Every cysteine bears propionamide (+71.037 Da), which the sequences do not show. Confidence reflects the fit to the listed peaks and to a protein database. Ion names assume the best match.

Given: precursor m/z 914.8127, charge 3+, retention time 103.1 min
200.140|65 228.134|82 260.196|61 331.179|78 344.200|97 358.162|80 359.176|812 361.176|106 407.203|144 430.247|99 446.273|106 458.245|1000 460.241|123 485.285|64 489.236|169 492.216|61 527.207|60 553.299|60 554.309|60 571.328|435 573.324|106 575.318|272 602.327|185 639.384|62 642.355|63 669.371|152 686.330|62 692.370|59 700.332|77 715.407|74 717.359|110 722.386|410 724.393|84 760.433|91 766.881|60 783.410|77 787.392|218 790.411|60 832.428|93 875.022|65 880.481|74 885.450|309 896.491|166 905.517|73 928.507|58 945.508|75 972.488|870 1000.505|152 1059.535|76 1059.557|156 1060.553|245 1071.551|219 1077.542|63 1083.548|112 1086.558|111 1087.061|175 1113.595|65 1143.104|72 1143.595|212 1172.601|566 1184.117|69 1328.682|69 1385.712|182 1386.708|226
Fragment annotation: a2 at 200.140; b2 at 228.134; y2 at 260.196; a3 at 331.179; internal IMV at 344.200; b3 at 359.176; a4 at 430.247; y3 at 446.273; b4 at 458.245; internal PDLY at 489.236; b5-NH3 at 554.309; b5 at 571.328; y4 at 575.318; y5 at 722.386; b7 at 783.410; y6 at 885.450; b8 at 896.491; y7 at 972.488; b9 at 1059.557; y8 at 1071.551; y19-H2O 2+ at 1077.542; y19 2+ at 1086.558; y19 2+ M+1 at 1087.061; y20 2+ at 1143.104; y9 at 1172.601; y21-NH3 2+ at 1184.117; y11 at 1328.682; y12 at 1385.712; y12 M+1 at 1386.708
Interpretation: NIMVIPDLYLNAGGVTVSYFEWLK - 99%
Formula: C130H196N28O35S
Backbone bonds with an ion: 17 of 23
Protein match: Glutamate dehydrogenase 1, mitochondrial (GLUD1, P00367)
Protein positions: 421-444
Neutral mass: 2741.416 Da

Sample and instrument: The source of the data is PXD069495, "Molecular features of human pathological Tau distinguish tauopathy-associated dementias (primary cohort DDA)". The sample analysed here came from Homo sapiens. The protein sample was treated with trypsin for digestion. Acquisition was done on timsTOF Pro.